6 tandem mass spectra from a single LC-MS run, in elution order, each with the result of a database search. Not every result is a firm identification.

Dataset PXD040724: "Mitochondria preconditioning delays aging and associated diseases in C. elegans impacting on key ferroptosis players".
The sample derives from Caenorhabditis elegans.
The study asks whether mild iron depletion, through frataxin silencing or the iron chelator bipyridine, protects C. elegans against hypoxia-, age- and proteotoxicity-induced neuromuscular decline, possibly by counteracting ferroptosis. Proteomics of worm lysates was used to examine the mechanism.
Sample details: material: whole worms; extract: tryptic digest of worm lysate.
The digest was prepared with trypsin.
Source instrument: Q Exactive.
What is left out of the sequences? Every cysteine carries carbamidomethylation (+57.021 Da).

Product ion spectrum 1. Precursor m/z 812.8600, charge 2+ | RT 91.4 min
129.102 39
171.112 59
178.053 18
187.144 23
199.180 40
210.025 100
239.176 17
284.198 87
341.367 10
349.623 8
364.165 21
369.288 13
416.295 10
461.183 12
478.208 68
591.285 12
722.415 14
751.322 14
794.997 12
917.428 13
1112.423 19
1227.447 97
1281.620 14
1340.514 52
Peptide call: no confident match
Observed mass: 1623.705 Da

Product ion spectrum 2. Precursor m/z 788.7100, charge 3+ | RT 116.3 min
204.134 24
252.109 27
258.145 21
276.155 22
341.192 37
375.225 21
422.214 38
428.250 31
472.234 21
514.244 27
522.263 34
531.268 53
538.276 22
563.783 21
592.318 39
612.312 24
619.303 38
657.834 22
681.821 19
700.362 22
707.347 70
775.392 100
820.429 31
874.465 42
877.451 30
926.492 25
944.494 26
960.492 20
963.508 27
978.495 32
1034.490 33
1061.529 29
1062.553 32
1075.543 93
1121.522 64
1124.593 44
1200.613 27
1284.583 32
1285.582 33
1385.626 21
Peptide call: none found
Observed mass: 2363.108 Da

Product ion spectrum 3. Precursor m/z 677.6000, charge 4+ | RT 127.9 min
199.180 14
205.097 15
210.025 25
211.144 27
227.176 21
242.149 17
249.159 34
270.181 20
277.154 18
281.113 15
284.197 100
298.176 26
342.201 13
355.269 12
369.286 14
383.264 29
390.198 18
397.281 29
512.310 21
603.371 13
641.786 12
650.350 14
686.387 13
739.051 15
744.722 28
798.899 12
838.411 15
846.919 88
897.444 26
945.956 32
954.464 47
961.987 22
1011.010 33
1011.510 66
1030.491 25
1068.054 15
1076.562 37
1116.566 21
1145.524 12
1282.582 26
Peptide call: unassigned
Observed mass: 2706.371 Da

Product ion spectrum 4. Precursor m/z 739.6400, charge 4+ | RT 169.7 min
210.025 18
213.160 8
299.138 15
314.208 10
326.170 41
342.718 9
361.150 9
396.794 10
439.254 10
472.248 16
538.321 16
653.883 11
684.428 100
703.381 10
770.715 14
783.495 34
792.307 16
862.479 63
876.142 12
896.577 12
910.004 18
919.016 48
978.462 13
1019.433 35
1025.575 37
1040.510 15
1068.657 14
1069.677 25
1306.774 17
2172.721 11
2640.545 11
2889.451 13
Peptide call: unknown
Observed mass: 2954.531 Da

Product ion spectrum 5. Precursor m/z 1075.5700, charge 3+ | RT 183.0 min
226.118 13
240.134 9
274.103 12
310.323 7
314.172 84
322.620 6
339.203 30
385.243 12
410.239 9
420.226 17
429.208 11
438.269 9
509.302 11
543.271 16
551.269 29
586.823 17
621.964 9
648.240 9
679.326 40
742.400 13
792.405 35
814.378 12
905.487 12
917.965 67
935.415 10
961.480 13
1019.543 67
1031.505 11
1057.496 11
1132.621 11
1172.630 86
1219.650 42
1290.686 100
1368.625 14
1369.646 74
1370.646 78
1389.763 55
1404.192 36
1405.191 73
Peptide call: unassigned
Observed mass: 3223.688 Da

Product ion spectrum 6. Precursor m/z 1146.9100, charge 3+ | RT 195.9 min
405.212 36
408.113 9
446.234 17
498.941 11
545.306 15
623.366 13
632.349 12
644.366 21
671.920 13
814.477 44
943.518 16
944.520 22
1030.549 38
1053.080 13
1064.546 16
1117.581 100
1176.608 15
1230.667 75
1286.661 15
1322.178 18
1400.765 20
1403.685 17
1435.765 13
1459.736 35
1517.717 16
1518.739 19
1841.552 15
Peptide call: no confident match
Observed mass: 3437.708 Da